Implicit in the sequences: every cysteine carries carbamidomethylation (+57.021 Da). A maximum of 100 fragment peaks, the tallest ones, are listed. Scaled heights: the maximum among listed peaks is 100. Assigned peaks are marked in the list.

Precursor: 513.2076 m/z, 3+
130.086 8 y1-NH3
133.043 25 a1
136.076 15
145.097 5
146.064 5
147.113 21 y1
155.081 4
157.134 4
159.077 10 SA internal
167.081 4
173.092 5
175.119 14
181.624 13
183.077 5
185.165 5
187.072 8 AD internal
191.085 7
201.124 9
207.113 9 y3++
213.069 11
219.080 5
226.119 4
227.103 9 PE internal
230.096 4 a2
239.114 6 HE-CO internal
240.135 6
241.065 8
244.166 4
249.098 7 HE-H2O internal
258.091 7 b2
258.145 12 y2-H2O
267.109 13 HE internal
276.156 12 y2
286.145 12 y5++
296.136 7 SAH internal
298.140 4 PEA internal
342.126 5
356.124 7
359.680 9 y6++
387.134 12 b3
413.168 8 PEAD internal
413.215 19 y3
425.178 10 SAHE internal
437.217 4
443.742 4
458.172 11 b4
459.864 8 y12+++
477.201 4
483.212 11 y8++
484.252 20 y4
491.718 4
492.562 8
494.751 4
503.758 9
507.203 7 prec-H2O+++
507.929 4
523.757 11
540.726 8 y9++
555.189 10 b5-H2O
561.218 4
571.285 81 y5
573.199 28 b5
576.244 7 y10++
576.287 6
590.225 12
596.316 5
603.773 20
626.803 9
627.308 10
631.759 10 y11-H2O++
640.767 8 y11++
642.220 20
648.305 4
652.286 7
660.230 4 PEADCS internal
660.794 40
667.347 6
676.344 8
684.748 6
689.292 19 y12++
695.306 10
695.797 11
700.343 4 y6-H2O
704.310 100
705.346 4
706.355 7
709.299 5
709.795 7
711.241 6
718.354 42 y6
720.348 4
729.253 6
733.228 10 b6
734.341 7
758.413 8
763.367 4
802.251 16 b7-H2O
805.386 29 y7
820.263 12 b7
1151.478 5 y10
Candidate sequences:
* CPEADCSFSAHEK | 0.99
Precursor mass error: +2.4 ppm; Explained intensity: 52%; Backbone bonds with an ion: 12 of 12; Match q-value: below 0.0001; Protein: Nuclear FMR1 interacting protein 1 (Nufip1, A0A8C2QGD5); Protein positions: 193-205; Stretches of unproven order: none

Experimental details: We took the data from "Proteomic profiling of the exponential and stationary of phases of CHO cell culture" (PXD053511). Taxonomy: Cricetulus griseus. Recorded for this sample: strain: CHO-K1GS (non-antibody producing); material: cell pellet; medium: CD FortiCHO with 4 mM L-glutamine; treatment: cycloheximide before harvest; dose: 100 µg/ml for 5 min; time: 96 h (exponential phase). Proteins were proteolysed with trypsin. The fragmentation method was HCD, and the measurements were made on Orbitrap Eclipse.